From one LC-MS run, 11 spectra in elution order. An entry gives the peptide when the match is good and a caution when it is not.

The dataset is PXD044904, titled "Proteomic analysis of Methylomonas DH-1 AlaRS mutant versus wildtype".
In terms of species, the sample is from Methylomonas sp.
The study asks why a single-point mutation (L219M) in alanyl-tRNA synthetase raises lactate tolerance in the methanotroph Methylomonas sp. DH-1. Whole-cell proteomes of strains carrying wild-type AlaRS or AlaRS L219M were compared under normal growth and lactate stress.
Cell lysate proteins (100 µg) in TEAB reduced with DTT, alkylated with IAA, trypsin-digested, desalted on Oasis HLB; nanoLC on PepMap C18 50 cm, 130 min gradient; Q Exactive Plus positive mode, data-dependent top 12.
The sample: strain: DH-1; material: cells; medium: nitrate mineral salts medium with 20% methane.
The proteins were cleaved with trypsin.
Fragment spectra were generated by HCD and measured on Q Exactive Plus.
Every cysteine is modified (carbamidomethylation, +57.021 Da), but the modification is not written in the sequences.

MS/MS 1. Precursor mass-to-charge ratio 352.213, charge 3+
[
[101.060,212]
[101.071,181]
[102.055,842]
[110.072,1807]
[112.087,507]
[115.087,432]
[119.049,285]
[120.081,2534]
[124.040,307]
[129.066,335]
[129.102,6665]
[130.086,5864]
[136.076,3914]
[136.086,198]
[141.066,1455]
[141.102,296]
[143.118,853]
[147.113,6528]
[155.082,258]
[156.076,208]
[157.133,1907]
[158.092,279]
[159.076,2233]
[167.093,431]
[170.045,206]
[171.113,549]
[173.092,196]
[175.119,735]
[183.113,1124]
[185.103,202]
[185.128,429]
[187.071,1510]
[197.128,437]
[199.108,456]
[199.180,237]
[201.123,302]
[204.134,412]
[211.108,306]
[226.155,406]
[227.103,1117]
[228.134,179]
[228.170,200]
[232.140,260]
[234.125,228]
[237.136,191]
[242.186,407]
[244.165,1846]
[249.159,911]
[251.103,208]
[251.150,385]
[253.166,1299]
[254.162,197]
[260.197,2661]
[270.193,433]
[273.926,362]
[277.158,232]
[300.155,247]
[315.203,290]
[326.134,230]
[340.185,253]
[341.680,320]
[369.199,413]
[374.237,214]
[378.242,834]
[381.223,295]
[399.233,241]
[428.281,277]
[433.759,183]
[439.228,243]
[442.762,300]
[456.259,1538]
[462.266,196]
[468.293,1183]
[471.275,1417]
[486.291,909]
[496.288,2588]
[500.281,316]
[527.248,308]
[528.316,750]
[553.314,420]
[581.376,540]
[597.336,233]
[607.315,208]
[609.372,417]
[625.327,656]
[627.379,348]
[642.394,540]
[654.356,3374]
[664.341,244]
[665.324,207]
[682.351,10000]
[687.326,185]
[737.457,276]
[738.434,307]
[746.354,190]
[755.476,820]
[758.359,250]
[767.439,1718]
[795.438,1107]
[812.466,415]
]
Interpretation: IGELRPEIK 0.98
Assignments:
* 102.055 = imm(E)
* 112.087 = imm(R-NH3)
* 129.102 = y1-H2O
* 130.086 = y1-NH3
* 143.118 = a2
* 147.113 = y1
* 171.113 = b2
* 242.186 = y2-H2O
* 260.197 = y2
* 300.155 = b3
* 340.185 = internal PEI
* 378.242 = y6(2+)
* 381.223 = internal ELR-H2O
* 399.233 = internal ELR
* 433.759 = y7-H2O(2+)
* 442.762 = y7(2+)
* 456.259 = internal GELR
* 462.266 = y8-H2O(2+)
* 471.275 = y8(2+)
* 486.291 = y4
* 496.288 = internal ELRP
* 642.394 = y5
* 755.476 = y6
* 767.439 = a7
* 795.438 = b7

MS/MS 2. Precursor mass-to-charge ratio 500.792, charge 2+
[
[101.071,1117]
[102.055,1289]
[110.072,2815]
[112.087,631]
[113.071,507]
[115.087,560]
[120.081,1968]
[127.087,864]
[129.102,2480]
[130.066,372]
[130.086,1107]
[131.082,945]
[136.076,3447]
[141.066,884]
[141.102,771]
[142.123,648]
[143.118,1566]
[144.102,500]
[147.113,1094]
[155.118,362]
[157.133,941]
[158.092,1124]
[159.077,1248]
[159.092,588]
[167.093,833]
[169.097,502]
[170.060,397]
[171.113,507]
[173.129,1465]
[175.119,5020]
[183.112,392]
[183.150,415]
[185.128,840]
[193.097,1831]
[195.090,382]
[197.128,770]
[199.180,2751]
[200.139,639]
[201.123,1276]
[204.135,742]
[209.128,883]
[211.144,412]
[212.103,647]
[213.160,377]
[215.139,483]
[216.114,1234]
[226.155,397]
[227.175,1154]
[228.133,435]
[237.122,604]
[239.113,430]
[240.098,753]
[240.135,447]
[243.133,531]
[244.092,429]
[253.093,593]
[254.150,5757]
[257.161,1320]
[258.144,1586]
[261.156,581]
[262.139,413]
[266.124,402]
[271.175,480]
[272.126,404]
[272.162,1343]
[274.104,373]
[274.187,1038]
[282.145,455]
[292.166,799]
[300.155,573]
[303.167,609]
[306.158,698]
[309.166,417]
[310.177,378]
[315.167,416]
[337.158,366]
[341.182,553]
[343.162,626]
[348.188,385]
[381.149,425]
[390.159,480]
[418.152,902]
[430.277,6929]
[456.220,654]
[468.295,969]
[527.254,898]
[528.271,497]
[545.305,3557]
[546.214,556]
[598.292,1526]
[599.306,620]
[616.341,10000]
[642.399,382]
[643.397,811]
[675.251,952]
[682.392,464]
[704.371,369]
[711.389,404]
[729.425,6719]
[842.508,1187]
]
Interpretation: ASLLADGVVR 0.99
Assignments:
* 112.087 = imm(R-NH3)
* 131.082 = a2
* 141.066 = b2-H2O
* 157.133 = internal LA-CO
* 158.092 = y1-NH3
* 159.077 = b2
* 173.129 = internal SL-CO
* 175.119 = y1
* 183.112 = internal SL-H2O
* 185.128 = internal LA
* 199.180 = internal LL-CO
* 201.123 = internal SL
* 227.175 = internal LL
* 244.092 = internal ADG
* 254.150 = b3-H2O
* 257.161 = y2-NH3
* 272.126 = internal DGV
* 272.162 = b3
* 274.187 = y2
* 300.155 = internal LAD
* 343.162 = internal ADGV
* 430.277 = y4
* 545.305 = y5
* 616.341 = y6
* 729.425 = y7
* 842.508 = y8

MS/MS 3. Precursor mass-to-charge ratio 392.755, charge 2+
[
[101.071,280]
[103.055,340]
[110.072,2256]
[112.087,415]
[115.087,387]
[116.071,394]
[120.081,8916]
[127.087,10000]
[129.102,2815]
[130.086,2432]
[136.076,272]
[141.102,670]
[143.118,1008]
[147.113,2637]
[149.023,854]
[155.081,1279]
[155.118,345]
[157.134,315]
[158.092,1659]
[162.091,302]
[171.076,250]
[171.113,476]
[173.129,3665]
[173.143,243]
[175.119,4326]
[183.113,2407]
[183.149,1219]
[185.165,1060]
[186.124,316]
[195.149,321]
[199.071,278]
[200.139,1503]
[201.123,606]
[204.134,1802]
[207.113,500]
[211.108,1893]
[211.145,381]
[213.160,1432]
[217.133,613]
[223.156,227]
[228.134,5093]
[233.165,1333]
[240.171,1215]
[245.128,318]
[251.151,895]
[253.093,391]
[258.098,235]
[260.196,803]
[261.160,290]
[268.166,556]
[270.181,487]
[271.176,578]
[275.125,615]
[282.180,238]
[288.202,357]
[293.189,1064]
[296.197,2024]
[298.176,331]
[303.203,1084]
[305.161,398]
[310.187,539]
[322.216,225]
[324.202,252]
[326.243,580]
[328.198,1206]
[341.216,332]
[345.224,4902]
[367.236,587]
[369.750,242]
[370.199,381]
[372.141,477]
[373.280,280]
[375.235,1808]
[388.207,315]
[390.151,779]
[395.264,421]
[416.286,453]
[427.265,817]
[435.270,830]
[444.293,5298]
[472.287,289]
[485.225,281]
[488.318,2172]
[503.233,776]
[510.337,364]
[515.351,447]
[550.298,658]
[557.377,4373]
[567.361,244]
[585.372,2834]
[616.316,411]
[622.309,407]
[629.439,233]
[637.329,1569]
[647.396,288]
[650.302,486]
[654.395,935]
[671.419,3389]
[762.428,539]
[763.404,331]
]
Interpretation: LNIVGLR 0.50 / LNLVGLR 0.50
The I/L forms fit the peaks equally well.
Assignments (top candidate):
* 112.087 = imm(R-NH3)
* 158.092 = y1-NH3
* 175.119 = y1
* 200.139 = a2
* 211.108 = b2-NH3
* 228.134 = b2
* 270.181 = internal IVG
* 271.176 = y2-NH3
* 288.202 = y2
* 328.198 = y3-NH3
* 341.216 = b3
* 345.224 = y3
* 427.265 = y4-NH3
* 444.293 = y4
* 557.377 = y5
* 654.395 = y6-NH3
* 671.419 = y6
Probable second peptide in the scan: GPFIDHHLLK (3+), giving y1 147.113, b2 155.081, y2 260.196, y3 373.280, y4 510.337, y5 647.396, y6 762.428

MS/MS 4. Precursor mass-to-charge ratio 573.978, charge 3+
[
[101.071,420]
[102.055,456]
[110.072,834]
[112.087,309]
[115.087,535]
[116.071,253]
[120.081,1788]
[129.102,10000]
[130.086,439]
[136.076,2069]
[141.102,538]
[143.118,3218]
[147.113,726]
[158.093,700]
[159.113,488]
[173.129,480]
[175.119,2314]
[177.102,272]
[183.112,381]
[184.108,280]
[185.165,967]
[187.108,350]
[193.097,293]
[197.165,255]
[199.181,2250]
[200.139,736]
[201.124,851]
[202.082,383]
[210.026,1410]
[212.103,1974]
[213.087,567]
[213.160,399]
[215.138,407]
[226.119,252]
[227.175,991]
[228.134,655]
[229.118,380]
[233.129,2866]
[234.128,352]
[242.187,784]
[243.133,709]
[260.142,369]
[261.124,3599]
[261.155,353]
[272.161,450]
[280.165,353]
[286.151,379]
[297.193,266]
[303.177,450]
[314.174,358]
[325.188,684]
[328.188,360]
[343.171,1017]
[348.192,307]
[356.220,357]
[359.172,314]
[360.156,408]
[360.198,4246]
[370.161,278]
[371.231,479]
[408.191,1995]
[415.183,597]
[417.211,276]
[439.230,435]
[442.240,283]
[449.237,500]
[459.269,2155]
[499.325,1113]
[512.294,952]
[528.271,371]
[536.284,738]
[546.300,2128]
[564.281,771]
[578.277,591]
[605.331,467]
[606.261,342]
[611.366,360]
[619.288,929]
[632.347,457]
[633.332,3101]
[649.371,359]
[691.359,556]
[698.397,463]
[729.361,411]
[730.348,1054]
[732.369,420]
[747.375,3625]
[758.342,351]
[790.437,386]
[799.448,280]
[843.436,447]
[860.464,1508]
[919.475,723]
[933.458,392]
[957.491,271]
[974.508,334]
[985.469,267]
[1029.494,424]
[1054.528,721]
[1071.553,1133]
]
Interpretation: LKPYFPNINSSVGGAR 0.99
Assignments:
* 112.087 = imm(R-NH3)
* 120.081 = imm(F)
* 136.076 = imm(Y)
* 158.093 = y1-NH3
* 175.119 = y1
* 242.187 = b2
* 286.151 = y3-NH3
* 303.177 = y3
* 325.188 = b5(2+)
* 343.171 = y4-NH3
* 359.172 = internal FPN
* 360.198 = y4
* 408.191 = internal PYF
* 439.230 = internal PNIN
* 442.240 = y5-NH3
* 459.269 = y5
* 536.284 = y11(2+)
* 546.300 = y6
* 619.288 = internal PYFPN
* 632.347 = b5-NH3
* 633.332 = y7
* 649.371 = b5
* 729.361 = y8-H2O
* 730.348 = y8-NH3
* 732.369 = internal PYFPNI
* 747.375 = y8
* 843.436 = b7-NH3
* 860.464 = b7
* 974.508 = y10
* 1054.528 = y11-NH3
* 1071.553 = y11

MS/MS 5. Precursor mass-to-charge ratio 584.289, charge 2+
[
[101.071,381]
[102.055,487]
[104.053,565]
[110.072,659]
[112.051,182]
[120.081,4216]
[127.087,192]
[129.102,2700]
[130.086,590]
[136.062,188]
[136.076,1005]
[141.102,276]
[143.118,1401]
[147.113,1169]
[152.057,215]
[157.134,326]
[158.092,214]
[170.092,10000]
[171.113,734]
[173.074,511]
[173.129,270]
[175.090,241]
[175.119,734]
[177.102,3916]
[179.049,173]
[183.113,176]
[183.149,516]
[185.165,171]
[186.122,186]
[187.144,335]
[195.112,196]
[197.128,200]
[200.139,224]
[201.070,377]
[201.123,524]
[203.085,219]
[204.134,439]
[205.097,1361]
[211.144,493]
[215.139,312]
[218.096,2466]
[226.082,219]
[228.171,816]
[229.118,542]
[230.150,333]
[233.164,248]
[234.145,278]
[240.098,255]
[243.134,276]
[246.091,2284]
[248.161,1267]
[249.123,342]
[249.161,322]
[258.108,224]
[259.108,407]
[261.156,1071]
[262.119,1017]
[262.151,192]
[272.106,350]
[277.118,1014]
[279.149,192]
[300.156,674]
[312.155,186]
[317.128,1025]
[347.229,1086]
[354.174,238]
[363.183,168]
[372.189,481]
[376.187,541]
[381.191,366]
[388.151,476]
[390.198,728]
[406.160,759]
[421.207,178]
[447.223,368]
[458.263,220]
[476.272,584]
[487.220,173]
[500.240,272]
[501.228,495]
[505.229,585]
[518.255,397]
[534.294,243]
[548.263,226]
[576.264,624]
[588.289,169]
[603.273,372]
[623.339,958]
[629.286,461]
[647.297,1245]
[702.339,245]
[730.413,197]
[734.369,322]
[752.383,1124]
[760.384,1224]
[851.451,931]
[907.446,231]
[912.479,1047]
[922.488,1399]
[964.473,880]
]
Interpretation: no confident match

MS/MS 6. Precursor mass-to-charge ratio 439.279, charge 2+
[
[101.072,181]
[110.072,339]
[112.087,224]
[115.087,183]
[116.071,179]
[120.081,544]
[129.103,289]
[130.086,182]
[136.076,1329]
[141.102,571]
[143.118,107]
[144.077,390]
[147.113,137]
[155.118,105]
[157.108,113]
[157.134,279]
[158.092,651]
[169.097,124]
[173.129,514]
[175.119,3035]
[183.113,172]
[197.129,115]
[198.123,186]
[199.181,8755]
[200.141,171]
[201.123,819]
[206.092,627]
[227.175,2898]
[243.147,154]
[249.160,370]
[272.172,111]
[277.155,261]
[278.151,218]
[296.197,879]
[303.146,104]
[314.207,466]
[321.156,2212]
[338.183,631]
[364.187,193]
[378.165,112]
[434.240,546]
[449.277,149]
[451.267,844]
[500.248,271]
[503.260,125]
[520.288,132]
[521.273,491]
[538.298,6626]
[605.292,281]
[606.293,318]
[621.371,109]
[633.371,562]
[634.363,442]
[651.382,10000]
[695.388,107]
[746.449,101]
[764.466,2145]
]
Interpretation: LLISLYR 0.98
Assignments:
* 112.087 = imm(R-NH3)
* 136.076 = imm(Y)
* 157.108 = y1-H2O
* 158.092 = y1-NH3
* 173.129 = internal IS-CO
* 175.119 = y1
* 183.113 = internal IS-H2O
* 199.181 = a2
* 201.123 = internal IS
* 227.175 = b2
* 249.160 = internal LY-CO
* 277.155 = internal LY
* 296.197 = internal LIS-H2O
* 314.207 = internal LIS
* 321.156 = y2-NH3
* 338.183 = y2
* 364.187 = internal SLY
* 434.240 = y3-NH3
* 451.267 = y3
* 520.288 = y4-H2O
* 521.273 = y4-NH3
* 538.298 = y4
* 633.371 = y5-H2O
* 651.382 = y5
* 746.449 = y6-H2O
* 764.466 = y6

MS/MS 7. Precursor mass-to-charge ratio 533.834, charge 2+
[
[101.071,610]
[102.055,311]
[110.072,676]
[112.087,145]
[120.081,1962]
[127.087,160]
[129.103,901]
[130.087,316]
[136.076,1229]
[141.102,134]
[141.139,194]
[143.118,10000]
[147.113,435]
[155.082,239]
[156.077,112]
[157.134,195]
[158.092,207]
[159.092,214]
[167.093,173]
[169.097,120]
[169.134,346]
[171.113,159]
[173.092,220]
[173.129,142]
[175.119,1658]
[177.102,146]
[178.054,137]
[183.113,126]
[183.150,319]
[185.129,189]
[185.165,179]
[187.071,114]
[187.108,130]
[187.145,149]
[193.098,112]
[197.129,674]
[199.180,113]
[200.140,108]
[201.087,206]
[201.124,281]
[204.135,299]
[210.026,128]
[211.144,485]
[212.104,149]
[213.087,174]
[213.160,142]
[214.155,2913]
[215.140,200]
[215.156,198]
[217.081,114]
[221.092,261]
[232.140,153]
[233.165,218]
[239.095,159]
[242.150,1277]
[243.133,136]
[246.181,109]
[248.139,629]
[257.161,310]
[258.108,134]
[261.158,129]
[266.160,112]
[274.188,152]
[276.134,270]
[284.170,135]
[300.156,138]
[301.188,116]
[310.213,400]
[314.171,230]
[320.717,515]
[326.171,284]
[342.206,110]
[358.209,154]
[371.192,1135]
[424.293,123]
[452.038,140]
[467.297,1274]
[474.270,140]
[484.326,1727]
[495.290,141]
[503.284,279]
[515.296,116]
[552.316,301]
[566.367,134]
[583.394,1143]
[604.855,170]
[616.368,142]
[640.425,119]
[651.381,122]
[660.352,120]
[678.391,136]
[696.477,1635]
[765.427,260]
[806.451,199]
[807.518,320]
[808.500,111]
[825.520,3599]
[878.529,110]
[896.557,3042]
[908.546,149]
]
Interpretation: AEAVLVPLVR 0.85
Assignments:
* 102.055 = imm(E)
* 112.087 = imm(R-NH3)
* 158.092 = y1-NH3
* 173.092 = a2
* 175.119 = y1
* 201.087 = b2
* 257.161 = y2-NH3
* 274.188 = y2
* 371.192 = b4
* 467.297 = y4-NH3
* 484.326 = y4
* 566.367 = y5-NH3
* 583.394 = y5
* 696.477 = y6

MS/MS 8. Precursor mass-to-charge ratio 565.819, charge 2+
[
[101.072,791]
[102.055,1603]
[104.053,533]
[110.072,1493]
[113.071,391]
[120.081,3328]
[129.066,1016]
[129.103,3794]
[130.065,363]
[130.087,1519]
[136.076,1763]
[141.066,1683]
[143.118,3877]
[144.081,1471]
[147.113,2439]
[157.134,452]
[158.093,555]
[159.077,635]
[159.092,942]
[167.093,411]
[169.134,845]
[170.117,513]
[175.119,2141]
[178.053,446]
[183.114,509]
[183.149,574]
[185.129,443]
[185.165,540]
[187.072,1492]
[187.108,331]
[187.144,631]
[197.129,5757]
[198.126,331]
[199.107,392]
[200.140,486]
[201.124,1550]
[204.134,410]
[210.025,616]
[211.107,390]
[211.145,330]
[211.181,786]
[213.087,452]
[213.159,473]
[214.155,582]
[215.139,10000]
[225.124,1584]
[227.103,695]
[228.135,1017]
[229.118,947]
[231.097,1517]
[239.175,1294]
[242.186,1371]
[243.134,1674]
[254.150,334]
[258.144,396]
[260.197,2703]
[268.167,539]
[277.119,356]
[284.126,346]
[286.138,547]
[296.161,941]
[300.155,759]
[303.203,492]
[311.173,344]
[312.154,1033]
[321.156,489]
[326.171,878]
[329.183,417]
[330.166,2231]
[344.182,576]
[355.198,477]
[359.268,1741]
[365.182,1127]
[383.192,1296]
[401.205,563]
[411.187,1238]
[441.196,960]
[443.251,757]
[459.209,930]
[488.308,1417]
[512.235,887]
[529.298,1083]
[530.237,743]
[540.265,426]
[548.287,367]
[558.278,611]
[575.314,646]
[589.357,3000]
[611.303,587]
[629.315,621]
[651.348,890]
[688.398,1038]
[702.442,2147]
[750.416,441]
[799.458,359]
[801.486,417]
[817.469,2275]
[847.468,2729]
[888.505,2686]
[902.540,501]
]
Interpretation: ELADLTEVLK 0.99
Assignments:
* 102.055 = a1
* 129.103 = y1-H2O
* 130.087 = y1-NH3
* 147.113 = y1
* 215.139 = a2
* 225.124 = b2-H2O
* 242.186 = y2-H2O
* 243.134 = b2
* 260.197 = y2
* 296.161 = b3-H2O
* 300.155 = internal LAD
* 312.154 = internal DLT-H2O
* 326.171 = internal LTE-H2O
* 330.166 = internal DLT
* 344.182 = internal LTE
* 359.268 = y3
* 401.205 = internal ADLT
* 411.187 = b4-H2O
* 443.251 = internal LTEV
* 459.209 = internal DLTE
* 488.308 = y4
* 589.357 = y5
* 702.442 = y6
* 799.458 = y7-H2O
* 817.469 = y7
* 888.505 = y8

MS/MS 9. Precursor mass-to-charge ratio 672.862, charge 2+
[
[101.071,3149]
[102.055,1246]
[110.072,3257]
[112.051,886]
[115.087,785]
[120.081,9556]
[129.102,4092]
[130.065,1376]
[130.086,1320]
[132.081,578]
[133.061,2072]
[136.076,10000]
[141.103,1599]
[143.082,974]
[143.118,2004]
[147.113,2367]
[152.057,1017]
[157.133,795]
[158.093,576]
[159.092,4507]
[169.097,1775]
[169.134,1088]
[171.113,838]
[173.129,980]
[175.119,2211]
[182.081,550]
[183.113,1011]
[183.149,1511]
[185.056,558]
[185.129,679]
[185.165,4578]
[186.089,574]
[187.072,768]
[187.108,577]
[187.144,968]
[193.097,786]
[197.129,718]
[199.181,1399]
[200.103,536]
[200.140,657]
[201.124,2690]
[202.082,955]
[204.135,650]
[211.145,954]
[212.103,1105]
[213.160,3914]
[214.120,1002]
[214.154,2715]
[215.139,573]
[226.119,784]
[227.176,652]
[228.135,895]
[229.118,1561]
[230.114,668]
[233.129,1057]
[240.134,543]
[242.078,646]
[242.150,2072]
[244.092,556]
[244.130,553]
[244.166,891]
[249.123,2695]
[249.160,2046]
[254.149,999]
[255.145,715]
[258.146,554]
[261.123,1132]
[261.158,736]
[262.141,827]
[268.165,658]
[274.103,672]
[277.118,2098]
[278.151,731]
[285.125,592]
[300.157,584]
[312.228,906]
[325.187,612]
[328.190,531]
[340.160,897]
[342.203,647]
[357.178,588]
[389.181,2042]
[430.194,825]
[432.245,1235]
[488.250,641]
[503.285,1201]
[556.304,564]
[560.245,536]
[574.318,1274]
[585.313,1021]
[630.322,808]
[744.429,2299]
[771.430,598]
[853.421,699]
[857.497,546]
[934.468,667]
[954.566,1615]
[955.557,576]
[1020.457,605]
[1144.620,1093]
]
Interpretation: FENPLGLAAGLDK 0.99
Assignments:
* 102.055 = imm(E)
* 120.081 = imm(F)
* 129.102 = y1-H2O
* 130.086 = y1-NH3
* 147.113 = y1
* 200.103 = internal AAG
* 242.150 = internal GLA
* 244.130 = y2-H2O
* 249.123 = a2
* 262.141 = y2
* 268.165 = internal PLG
* 277.118 = b2
* 325.187 = internal NPL
* 357.178 = internal AGLD
* 432.245 = y4
* 503.285 = y5
* 556.304 = y6-H2O
* 574.318 = y6
* 744.429 = y8
* 857.497 = y9
* 954.566 = y10

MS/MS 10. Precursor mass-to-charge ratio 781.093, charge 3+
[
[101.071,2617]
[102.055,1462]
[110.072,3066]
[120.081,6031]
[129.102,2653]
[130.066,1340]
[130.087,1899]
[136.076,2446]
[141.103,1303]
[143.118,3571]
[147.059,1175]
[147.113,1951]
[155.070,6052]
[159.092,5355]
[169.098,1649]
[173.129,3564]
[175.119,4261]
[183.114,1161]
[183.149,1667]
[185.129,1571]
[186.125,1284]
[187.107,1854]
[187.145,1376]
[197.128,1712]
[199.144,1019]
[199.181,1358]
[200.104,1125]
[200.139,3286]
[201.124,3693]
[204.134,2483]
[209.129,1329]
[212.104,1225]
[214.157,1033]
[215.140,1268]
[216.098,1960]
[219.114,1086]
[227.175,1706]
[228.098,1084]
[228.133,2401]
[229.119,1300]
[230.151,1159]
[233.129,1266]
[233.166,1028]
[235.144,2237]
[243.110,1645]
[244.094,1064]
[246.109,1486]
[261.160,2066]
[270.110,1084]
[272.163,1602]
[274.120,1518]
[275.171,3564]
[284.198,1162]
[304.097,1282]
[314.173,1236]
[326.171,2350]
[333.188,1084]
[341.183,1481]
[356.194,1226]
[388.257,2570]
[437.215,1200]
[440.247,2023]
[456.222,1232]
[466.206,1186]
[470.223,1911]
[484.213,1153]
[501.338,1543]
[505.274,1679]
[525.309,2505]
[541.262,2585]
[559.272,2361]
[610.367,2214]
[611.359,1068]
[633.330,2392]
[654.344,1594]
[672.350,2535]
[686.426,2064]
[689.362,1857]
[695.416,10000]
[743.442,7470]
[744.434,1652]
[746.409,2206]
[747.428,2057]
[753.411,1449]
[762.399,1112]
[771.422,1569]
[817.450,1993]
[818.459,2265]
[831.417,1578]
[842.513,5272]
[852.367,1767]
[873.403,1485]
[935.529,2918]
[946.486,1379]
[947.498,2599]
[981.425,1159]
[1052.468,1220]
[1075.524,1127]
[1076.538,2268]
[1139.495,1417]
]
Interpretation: unknown

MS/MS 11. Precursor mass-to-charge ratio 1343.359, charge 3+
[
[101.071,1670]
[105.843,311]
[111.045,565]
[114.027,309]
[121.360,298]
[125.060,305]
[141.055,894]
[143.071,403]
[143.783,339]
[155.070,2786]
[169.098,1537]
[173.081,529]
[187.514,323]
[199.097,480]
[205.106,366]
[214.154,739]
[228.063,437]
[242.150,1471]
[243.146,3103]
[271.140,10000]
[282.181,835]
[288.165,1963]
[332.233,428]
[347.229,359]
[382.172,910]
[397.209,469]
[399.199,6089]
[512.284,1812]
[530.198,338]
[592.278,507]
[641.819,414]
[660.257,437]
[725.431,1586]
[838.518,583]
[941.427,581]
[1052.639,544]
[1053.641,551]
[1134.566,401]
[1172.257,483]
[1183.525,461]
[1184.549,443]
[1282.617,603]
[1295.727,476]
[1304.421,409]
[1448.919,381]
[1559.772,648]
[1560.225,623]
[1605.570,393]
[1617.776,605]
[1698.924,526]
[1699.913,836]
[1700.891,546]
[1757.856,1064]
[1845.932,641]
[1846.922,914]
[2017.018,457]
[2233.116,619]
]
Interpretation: unknown